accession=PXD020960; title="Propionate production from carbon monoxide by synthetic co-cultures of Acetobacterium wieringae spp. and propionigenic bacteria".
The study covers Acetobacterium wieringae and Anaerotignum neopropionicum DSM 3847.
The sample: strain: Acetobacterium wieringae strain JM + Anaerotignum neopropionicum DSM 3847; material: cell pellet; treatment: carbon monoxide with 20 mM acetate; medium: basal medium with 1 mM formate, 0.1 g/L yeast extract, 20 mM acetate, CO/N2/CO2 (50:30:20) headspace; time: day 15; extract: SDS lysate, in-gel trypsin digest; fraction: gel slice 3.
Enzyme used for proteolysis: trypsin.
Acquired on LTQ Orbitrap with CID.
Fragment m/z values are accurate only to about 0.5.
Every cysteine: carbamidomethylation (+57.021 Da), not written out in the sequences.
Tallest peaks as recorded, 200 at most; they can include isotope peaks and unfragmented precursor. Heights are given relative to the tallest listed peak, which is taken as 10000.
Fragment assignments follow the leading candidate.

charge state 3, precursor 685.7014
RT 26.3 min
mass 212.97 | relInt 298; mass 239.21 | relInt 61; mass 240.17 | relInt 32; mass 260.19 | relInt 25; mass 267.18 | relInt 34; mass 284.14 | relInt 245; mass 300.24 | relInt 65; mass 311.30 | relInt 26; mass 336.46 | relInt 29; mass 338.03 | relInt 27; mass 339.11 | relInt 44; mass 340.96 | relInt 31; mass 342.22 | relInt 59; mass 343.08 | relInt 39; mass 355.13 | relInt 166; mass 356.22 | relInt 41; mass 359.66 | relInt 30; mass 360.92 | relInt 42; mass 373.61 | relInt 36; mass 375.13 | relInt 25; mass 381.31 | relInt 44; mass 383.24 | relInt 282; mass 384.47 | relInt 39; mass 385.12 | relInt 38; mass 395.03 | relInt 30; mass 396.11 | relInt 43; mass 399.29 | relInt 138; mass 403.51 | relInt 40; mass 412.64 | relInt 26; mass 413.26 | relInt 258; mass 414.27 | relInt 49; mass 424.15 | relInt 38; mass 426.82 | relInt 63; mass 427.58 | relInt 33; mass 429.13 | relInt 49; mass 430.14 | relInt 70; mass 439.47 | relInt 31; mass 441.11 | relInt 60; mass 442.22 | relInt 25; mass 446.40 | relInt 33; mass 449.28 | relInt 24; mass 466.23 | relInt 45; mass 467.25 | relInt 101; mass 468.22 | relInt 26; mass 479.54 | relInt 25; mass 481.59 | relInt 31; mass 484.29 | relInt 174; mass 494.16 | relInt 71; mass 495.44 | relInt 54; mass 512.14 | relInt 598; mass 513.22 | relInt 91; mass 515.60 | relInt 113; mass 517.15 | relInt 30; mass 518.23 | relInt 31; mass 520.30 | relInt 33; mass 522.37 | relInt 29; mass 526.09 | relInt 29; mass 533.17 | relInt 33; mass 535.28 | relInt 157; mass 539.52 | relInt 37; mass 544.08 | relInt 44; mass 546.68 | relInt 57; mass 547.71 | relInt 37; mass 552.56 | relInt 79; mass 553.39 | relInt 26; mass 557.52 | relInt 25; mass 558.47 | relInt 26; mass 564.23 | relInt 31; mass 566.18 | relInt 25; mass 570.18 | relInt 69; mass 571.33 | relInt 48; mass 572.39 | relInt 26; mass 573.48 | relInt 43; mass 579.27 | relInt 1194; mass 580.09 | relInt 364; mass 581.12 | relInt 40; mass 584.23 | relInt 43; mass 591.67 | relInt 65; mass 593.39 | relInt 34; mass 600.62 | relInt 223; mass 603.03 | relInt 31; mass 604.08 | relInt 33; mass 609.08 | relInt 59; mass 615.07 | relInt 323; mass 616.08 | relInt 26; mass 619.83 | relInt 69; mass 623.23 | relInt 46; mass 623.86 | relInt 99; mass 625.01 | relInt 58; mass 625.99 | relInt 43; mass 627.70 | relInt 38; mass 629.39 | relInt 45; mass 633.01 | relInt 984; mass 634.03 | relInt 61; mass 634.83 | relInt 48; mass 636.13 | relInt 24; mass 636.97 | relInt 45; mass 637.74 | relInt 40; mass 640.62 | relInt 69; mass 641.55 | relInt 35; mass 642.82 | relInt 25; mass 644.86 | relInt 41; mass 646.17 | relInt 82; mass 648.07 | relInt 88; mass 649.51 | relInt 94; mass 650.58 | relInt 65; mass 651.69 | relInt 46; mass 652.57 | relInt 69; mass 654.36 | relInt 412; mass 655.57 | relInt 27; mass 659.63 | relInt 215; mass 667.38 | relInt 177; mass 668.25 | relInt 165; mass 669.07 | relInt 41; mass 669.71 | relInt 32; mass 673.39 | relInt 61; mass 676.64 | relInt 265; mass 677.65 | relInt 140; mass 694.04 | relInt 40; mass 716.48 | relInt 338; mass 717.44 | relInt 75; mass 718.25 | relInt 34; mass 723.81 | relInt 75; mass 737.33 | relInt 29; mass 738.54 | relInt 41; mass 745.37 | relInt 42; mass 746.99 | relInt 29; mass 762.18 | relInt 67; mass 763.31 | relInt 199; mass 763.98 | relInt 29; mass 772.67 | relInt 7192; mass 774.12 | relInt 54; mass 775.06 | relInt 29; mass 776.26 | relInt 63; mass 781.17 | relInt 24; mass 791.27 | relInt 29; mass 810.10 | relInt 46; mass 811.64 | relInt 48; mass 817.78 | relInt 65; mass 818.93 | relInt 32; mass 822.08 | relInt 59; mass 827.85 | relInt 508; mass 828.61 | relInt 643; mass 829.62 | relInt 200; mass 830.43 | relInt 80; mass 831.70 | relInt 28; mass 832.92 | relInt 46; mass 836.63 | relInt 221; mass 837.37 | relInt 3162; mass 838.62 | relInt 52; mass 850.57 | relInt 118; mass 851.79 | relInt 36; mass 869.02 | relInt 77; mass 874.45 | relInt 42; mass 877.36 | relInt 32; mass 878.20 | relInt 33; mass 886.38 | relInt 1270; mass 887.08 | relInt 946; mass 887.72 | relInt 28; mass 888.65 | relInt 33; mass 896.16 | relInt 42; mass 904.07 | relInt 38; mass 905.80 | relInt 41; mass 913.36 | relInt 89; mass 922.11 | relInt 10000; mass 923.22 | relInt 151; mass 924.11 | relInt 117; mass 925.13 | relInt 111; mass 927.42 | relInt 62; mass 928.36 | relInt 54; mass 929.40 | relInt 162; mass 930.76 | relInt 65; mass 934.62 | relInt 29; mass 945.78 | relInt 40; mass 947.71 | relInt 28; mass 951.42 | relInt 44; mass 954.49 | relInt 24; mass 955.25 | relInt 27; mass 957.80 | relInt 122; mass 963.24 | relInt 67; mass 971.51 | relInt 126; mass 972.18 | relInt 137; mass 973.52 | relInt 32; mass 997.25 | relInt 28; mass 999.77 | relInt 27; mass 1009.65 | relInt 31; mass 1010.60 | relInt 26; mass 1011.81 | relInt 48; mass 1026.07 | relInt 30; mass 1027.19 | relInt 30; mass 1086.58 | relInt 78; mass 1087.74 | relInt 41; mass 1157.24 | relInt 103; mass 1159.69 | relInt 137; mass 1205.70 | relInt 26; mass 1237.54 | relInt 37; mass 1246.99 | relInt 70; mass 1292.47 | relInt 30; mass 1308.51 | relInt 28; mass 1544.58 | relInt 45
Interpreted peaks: 659.63: y14++; 772.67: y16++ +PE; 837.37: y17++ +E; 922.11: y19++ +AV; 212.97: b2 +IV; 383.24: b4 +AV; 512.14: b5 +E; 827.85: y17-H2O++; 886.38: y18++ or b19++; 513.22: b5 13C
Top hit: IVAVEPEASPVLSGGNPGPHK (almost certain, 99%)
Formula: C91H147N25O29
Calculated monoisotopic mass: 2054.0797 Da
Mass error: +1.3 ppm
Cleavages seen: 4 of 20
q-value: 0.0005
Precursor neutral mass: 2054.082 Da
Residues whose order the peaks leave open: I1-V2, A3-V4, P6-E7, A8-K21